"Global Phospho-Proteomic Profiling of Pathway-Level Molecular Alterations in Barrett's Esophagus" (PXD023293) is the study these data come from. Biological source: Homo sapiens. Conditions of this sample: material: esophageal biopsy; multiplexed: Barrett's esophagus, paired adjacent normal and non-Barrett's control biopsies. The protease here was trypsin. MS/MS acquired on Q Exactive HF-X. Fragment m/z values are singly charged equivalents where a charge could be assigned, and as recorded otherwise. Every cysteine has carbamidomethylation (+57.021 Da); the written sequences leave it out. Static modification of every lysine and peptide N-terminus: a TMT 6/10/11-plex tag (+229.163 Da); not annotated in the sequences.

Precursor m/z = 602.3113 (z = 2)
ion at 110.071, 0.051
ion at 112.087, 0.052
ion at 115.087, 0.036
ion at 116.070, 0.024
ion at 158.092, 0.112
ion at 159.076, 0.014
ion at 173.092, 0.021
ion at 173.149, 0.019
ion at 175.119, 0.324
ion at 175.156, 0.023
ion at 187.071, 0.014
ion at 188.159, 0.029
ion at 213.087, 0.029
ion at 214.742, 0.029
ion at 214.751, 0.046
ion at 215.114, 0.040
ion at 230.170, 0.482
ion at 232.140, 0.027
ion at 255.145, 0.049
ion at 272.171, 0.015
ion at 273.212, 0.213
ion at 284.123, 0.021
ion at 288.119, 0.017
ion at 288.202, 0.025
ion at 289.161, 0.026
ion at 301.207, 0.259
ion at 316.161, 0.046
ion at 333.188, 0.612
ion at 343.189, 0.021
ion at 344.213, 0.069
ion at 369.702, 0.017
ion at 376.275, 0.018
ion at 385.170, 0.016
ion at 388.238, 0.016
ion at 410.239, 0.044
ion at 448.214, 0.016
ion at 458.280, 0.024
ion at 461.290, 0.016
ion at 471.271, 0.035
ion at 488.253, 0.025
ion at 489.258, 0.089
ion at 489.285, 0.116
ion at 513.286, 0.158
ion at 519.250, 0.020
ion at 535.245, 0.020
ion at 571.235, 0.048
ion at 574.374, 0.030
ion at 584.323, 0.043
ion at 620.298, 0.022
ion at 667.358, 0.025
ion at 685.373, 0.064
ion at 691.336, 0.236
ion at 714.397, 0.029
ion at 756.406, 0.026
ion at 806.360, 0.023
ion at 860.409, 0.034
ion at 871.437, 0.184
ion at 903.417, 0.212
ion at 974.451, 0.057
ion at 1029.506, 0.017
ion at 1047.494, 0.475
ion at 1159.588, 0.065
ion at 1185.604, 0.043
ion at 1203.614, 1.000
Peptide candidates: {"APDATADTGR": "confident, 99%"}
Modified residues: only the fixed ones
Bonds covered: 9 of 9
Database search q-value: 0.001
Measured neutral mass: 1202.608 Da
Residues whose order the peaks leave open: none
Peak identities: {"175.119": "y1", "232.140": "y2", "333.188": "y3", "448.214": "y4", "519.250": "y5", "620.298": "y6", "691.336": "y7", "806.360": "y8", "903.417": "y9", "301.207": "b1", "513.286": "b3", "584.323": "b4", "685.373": "b5", "756.406": "b6", "871.437": "b7", "1029.506": "b9", "158.092": "y1-17", "215.114": "y2-17", "316.161": "y3-17", "667.358": "b5-18", "273.212": "a1", "1203.614": "prec", "159.076": "internal-TG", "173.092": "internal-AT", "187.071": "internal-DA", "213.087": "internal-PD", "284.123": "internal-PDA", "288.119": "internal-DAT", "385.170": "internal-PDAT", "571.235": "internal-PDATAD", "112.087": "Imm-R-17", "230.170": "tag ion"}